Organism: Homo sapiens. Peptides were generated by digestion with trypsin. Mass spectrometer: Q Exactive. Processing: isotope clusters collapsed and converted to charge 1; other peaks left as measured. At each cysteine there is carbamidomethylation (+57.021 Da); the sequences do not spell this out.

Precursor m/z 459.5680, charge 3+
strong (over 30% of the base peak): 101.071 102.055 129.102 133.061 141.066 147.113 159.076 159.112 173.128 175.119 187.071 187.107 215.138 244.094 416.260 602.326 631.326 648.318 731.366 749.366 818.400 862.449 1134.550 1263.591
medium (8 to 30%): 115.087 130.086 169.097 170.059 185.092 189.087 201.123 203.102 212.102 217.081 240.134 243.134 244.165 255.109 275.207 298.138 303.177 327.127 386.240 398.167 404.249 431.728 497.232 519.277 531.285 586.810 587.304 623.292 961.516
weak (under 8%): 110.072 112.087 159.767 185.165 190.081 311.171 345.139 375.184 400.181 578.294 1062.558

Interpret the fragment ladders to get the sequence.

The precursor sits at m/z 459.5680 with charge 3+, so the neutral mass is 1375.682 Da.

y series, read from the C-terminus, beginning at water plus a proton (19.018):
y1 147.113: +128.095 = K
y2 275.207: +128.094 = K
y3 404.249: +129.042 = E
y4 519.277: +115.028 = D
y5 648.318: +129.041 = E
y6 749.366: +101.048 = T
y7 862.449: +113.083 = L/I
y8 961.516: +99.067 = V
y9 1062.558: +101.042 = T
Beyond the last y ion, up to the whole peptide (MH+): 314.13 = possibly Q + W

Putting the steps together: (314.13 Da)TVLTEDEKK. This is not a full sequence. L is written for L/I.

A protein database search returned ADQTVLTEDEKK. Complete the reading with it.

314.13 = ADQ (calculated 314.123)
Calculated mass 1375.683 Da; observed 1375.682 Da.

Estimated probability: 99%
Assigned peaks:
ion	m/z
imm. Q	101.07
imm. E	102.06
y1-H2O	129.10
y1-NH3	130.09
y1	147.11
a2	159.08
b2	187.07
y2	275.21
int. DQT-H2O	327.13
int. DQT	345.14
y6^2	375.18
y3-H2O	386.24
b4-H2O	398.17
y3	404.25
y7^2	431.73
b5-H2O	497.23
y4	519.28
y10-H2O^2	586.81
y10-NH3^2	587.30
y5	648.32
y6	749.37
y7	862.45
y8	961.52
y9	1062.56